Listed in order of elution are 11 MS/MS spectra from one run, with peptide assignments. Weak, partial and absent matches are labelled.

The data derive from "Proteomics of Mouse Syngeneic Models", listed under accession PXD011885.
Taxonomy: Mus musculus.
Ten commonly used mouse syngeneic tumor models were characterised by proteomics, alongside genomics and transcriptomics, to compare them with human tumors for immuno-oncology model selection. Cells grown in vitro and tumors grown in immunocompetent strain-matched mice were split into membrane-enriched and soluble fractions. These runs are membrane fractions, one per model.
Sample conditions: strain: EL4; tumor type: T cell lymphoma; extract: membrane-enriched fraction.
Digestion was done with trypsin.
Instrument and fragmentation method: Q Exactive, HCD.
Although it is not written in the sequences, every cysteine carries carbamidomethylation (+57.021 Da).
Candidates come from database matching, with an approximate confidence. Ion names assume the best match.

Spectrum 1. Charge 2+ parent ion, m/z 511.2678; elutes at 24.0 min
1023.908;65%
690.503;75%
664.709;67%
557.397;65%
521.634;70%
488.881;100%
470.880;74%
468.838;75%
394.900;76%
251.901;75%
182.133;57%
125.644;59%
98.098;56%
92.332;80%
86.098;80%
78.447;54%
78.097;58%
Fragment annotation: {"y5": 557.397, "immonium L/I": 86.098}
Sequences that fit:
- M(ox)SDDIAILK [low]

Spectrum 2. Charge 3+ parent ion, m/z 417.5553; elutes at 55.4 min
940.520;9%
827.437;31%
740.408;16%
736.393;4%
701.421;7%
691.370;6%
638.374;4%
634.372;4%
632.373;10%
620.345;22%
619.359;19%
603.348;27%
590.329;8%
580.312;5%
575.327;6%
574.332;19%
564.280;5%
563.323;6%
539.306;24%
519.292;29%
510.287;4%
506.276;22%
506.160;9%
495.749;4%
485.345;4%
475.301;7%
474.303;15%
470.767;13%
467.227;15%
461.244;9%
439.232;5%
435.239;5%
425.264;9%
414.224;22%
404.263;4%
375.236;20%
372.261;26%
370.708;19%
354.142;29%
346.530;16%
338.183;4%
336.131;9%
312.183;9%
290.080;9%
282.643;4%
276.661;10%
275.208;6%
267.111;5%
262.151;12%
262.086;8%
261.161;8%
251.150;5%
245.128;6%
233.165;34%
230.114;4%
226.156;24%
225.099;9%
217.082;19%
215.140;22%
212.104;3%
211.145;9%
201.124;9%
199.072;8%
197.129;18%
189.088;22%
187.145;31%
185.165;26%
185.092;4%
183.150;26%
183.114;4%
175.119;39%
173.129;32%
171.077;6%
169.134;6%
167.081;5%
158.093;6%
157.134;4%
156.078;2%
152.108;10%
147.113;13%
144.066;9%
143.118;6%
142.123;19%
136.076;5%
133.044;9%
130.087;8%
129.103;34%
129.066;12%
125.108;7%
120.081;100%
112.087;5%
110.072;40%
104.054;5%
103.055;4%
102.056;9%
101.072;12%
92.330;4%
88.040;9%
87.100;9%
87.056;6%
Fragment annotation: {"y1 +K": 147.113, "y2 +K": 275.208, "y3 +P": 372.261, "y4 +I": 485.345, "y6 +TD": 701.421, "y8(2+) +CE": 495.749, "b2 +FL": 261.161, "y1-18": 129.103, "y1-17": 130.087, "a2": 233.165, "immonium D": 88.040, "immonium E": 102.056, "immonium F": 120.081, "immonium C(cam)": 133.044}
Sequences that fit:
- FLCETDIPKK [very high]
Probable second peptide in the scan: SEHLIQTDTVNLHR/4 at m/z 416.47, with y1 175.119, b2 217.082, b3 354.142, y3 425.264, b4 467.227, y4 539.306, b5 580.312, y5 638.374

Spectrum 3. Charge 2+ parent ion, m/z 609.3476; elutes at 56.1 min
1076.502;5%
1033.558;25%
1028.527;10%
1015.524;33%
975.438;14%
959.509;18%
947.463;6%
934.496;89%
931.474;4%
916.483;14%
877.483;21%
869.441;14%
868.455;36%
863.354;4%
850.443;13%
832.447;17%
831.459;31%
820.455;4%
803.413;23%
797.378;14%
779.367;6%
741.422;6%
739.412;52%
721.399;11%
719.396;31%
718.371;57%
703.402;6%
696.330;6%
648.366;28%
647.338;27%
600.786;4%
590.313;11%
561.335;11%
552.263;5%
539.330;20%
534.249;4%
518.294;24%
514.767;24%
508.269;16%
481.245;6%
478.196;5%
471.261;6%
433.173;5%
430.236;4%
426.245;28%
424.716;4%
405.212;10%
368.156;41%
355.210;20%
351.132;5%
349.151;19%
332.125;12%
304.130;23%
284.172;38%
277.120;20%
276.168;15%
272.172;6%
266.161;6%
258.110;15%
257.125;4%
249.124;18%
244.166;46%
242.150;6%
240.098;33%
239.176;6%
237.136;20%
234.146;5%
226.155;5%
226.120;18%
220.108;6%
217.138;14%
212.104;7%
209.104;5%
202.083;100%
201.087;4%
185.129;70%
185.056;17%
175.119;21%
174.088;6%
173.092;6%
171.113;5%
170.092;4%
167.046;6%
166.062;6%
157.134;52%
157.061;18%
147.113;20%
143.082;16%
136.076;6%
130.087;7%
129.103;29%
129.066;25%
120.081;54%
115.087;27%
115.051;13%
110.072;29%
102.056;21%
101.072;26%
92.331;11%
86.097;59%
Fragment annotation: {"y1 +R": 175.119, "y5": 561.335, "y6 +S": 648.366, "y7 +A": 719.396, "y8 +T": 820.455, "y9 +G": 877.483, "y10 +G": 934.496, "y11 +V": 1033.558, "b2 +AL": 185.129, "y9-18(2+)": 430.236, "y10-18": 916.483, "a2": 157.134, "immonium L/I": 86.097}
Sequences that fit:
- ALVGGTASTSVVR [very high]
Probable second peptide in the scan: SNFEEALAAHK/2 at m/z 608.80, with y1 147.113, b2 202.083, y2 284.172, b3 349.151, y3 355.210, y4 426.245, b4 478.196, y5 539.330, y7 739.412, y8 868.455, y9 1015.524

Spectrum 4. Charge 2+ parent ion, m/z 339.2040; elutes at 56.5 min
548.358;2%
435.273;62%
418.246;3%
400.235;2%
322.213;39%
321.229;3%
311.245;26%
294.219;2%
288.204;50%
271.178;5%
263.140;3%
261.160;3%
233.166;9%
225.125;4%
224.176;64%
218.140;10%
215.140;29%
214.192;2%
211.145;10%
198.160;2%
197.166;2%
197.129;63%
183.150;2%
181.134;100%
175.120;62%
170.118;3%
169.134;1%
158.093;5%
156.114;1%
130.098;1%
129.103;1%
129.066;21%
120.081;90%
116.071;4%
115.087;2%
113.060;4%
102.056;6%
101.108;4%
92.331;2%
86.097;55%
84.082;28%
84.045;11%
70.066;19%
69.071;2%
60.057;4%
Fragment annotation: no assignments
Sequences that fit: none found

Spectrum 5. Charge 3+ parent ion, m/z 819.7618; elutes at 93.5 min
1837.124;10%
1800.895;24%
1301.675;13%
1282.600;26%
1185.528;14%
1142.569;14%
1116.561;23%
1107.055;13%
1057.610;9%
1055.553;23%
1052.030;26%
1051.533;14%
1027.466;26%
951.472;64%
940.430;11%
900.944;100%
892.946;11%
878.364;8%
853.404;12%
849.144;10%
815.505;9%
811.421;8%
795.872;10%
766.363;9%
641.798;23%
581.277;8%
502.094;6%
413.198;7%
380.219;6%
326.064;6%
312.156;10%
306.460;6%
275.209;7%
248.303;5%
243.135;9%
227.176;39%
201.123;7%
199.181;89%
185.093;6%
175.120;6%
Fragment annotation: {"y2 +KK": 275.209, "y7": 815.505, "y9 +NQ": 1057.610, "y11 +ED": 1301.675, "y13(2+) +CE": 795.872, "y15 +PL": 1800.895, "y15(2+)": 900.944, "y16(2+) +T": 951.472, "y18(2+) +SL": 1051.533, "b2 +LL": 227.176, "y19-18(2+)": 1107.055, "a2": 199.181, "int(SL)": 201.123, "int(LE)": 243.135, "y18(2+) 13C": 1052.030}
Sequences that fit:
- LLESLTPLCEEDNQAQEIVKK [high]

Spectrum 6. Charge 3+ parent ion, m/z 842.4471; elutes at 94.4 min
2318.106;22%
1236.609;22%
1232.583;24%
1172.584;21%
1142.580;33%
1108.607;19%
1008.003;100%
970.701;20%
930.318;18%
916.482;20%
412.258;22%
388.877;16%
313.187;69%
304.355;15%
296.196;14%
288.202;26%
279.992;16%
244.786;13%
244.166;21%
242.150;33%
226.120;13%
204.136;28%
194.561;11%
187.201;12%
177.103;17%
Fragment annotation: {"y2 +PK": 244.166, "y11": 1232.583, "y18(2+)": 1008.003, "b3 +AAV": 242.150, "b4 +A": 313.187, "b5 +V": 412.258, "int(VVP)": 296.196}
Sequences that fit:
- AAVAVVPLLSEDKPVTMSETENPK [high]

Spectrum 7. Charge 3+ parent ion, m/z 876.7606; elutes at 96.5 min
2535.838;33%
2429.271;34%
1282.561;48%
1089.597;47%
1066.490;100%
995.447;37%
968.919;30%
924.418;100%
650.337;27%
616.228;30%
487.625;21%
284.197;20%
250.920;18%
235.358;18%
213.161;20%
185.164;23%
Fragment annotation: {"y6": 650.337, "y8 +NC": 924.418, "y9 +A": 995.447, "y10 +A": 1066.490, "y12 +SE": 1282.561, "b2 +VL": 213.161, "b10": 1089.597, "y18-18(2+)": 968.919, "a2": 185.164}
Sequences that fit:
- VLQPVHVGCVWASEAANCTSSDLK [high]

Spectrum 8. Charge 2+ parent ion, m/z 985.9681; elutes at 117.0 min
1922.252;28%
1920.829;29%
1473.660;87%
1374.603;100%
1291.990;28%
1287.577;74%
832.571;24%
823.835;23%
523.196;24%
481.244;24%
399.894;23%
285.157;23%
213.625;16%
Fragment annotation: {"y11": 1287.577, "y12 +S": 1374.603, "y13 +V": 1473.660, "b3 +NGI": 285.157, "b5-17": 481.244}
Sequences that fit:
- NGINVVSGPVFDFDYDGR [low]

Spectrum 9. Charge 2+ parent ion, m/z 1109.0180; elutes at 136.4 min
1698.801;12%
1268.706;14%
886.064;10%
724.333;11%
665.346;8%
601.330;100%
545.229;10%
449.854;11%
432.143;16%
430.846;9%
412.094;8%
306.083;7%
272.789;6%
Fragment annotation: {"y6": 601.330, "y12": 1268.706, "b3 +(ac)-MEE": 432.143, "b4 +L": 545.229}
Sequences that fit:
- (ac)-MEELDCEPAVTWIPGVNSK [low]

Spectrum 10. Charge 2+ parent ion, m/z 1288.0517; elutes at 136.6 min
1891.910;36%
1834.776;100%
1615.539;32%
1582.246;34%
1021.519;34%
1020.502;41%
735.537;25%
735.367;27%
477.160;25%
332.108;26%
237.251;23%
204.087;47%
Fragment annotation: {"y6": 735.367, "y9 +GDL": 1020.502, "y15": 1834.776, "b3 +DDT": 332.108, "b4-18": 477.160}
Sequences that fit:
- DDTYFVYDEYEDGDLSSWISR [low]

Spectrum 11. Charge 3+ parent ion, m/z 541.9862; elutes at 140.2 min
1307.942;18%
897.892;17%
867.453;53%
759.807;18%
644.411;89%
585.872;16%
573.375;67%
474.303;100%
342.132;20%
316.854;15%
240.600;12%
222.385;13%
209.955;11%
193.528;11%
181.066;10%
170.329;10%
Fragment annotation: {"y4": 474.303, "y5 +V": 573.375, "y6 +A": 644.411, "b8": 867.453, "int(PED)": 342.132}
Sequences that fit:
- IPEDILGEIAVSIVR [high]